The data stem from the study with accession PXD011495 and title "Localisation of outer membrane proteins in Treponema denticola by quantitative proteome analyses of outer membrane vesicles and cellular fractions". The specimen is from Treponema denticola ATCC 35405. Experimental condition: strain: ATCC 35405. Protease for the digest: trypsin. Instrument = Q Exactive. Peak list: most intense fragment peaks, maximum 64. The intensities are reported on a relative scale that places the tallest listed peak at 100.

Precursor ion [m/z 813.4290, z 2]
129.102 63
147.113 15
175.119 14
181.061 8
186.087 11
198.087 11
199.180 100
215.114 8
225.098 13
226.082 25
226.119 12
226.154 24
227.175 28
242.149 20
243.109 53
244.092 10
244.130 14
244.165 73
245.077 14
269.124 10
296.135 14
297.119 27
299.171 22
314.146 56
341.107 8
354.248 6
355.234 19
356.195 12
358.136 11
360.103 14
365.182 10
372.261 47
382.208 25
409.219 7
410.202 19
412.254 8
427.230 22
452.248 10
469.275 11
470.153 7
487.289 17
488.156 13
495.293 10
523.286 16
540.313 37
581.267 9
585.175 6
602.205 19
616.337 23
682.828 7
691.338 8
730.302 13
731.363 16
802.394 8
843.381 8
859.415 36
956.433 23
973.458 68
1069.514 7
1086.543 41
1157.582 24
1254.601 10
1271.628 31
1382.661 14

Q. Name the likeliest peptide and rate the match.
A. LIQNAINGADEDKPK
How sure: very high, 99%
Lower-ranked matches: none

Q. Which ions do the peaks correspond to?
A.
* 129.102 = y1-H2O+
* 147.113 = y1+
* 186.087 = int. NA
* 199.180 = a2+
* 215.114 = int. QN-CO
* 226.154 = y2-H2O+
* 227.175 = b2+
* 242.149 = int. IQ
* 243.109 = int. QN
* 244.092 = int. GAD
* 244.130 = int. DK
* 244.165 = y2+
* 245.077 = int. DE
* 299.171 = int. NAI
* 314.146 = int. QNA
* 354.248 = y3-H2O+
* 355.234 = b3+
* 356.195 = int. IQN
* 358.136 = int. NGAD
* 360.103 = int. DED
* 372.261 = y3+
* 427.230 = int. IQNA
* 452.248 = b4-NH3+
* 469.275 = b4+
* 487.289 = y4+
* 523.286 = b5-NH3+
* 540.313 = b5+
* 691.338 = y13-H2O++
* 731.363 = y6+
* 802.394 = y7+
* 859.415 = y8+
* 956.433 = y9-NH3+
* 973.458 = y9+
* 1069.514 = y10-NH3+
* 1086.543 = y10+
* 1157.582 = y11+
* 1254.601 = b12+
* 1271.628 = y12+
* 1382.661 = y13-NH3+

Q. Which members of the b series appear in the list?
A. b2, b3, b4, b5 and b12.

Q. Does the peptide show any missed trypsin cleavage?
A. None were missed.

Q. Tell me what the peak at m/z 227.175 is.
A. m/z 227.175 is labelled b2+, which refers to the first 2 residues (LI), charge 1+.

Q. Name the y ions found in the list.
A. y1, y2, y3, y4, y6, y7, y8, y9, y10, y11 and y12.